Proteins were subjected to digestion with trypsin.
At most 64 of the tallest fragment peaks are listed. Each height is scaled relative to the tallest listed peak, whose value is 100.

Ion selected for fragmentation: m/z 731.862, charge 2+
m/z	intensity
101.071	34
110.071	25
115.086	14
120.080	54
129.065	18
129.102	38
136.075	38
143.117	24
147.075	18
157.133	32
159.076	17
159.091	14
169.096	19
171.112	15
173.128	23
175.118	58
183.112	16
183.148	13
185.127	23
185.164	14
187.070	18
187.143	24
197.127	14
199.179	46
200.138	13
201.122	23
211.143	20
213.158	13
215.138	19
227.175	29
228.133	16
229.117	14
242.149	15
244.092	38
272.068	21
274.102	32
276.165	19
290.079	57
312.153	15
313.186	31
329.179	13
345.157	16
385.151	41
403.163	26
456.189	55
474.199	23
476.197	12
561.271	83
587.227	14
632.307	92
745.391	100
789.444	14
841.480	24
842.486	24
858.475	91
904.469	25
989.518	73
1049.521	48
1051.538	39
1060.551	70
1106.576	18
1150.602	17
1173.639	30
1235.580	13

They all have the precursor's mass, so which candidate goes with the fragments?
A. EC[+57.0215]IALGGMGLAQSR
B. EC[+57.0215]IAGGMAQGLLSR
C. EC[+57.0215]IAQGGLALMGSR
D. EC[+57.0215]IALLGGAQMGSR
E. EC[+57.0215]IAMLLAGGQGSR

Which one? E, EC[+57.0215]IAMLLAGGQGSR. b and y ions that find a matching peak: 7 for A, 7 for B, 7 for C, 7 for D and 11 for E.

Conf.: high, 99%
Ions assigned: imm Q (101.071); AG internal (129.065); IA-CO internal (157.133); y1 (175.118); IA internal (185.127); LL-CO internal (199.179); LL internal (227.175); LAG internal (242.149); b2-H2O (272.068); b2 (290.079); C[+57.0215]IA internal (345.157); b3-H2O (385.151); b3 (403.163); b4-H2O (456.189); b4 (474.199); C[+57.0215]IAM internal (476.197); y6 (561.271); b5-H2O (587.227); y7 (632.307); y8 (745.391); y9 (858.475); y10 (989.518); y11 (1060.551); y12 (1173.639)